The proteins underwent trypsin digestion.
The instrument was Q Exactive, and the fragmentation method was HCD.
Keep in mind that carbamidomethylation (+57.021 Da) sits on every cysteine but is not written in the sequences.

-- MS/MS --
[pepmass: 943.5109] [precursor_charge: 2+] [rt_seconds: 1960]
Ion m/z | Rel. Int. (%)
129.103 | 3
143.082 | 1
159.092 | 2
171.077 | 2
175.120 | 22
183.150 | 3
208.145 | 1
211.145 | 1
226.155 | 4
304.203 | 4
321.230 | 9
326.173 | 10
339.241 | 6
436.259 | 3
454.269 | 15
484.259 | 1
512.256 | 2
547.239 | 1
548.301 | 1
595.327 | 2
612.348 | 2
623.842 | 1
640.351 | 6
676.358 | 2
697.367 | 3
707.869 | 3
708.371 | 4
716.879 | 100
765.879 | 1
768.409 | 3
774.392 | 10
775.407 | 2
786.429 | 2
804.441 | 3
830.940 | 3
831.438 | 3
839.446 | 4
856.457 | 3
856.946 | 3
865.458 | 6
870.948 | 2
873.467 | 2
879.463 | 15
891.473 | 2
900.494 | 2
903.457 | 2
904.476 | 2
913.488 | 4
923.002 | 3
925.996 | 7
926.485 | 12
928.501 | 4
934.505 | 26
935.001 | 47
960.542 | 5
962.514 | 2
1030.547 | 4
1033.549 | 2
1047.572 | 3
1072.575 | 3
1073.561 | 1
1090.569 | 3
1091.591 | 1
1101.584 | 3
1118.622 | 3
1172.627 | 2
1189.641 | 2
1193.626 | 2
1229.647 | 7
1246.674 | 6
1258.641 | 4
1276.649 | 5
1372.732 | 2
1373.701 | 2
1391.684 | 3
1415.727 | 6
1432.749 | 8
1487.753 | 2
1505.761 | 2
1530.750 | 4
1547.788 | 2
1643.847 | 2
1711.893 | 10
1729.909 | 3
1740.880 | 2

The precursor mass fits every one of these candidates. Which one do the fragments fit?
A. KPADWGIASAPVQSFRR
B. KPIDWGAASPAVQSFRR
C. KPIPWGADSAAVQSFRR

Answer: B, KPIDWGAASPAVQSFRR. Totals of matched b and y ions: 13 for A, 25 for B and 13 for C.

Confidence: very high
Peak assignments: y1 at 175.120, y8 at 960.542, y9 at 1047.572, y10 at 1118.622, y11 at 1189.641, y11 2+ at 595.327, y12 at 1246.674, y12 2+ at 623.842, y13 at 1432.749, y13 2+ at 716.879, y14 at 1547.788, y14 2+ at 774.392, y15 2+ at 830.940, y16 2+ at 879.463, b2 at 226.155, b3 at 339.241, b4 at 454.269, b5 at 640.351, b6 at 697.367, b7 at 768.409, b8 at 839.446, b9 at 926.485, b12 at 1193.626, b16 at 1711.893, b16 2+ at 856.457, y4-NH3 at 548.301, y5-NH3 at 676.358, y9-NH3 at 1030.547, y10-NH3 at 1101.584, y11-NH3 at 1172.627, y12-NH3 at 1229.647, y13-NH3 at 1415.727, y13-H2O 2+ at 707.869, y13-NH3 2+ at 708.371, y14-NH3 at 1530.750, y14-NH3 2+ at 765.879, y15-NH3 at 1643.847, y16-NH3 at 1740.880, y16-NH3 2+ at 870.948, b2-H2O at 208.145, b3-H2O at 321.230, b4-H2O at 436.259, b14-NH3 at 1391.684, parent-H2O 2+ at 934.505, parent-NH3 2+ at 935.001, int(AA) at 143.082, int(PI-CO) at 183.150, int(PI) at 211.145, int(PID) at 326.173, int(PIDW) at 512.256, imm. W at 159.092, y15 2+ isotope at 831.438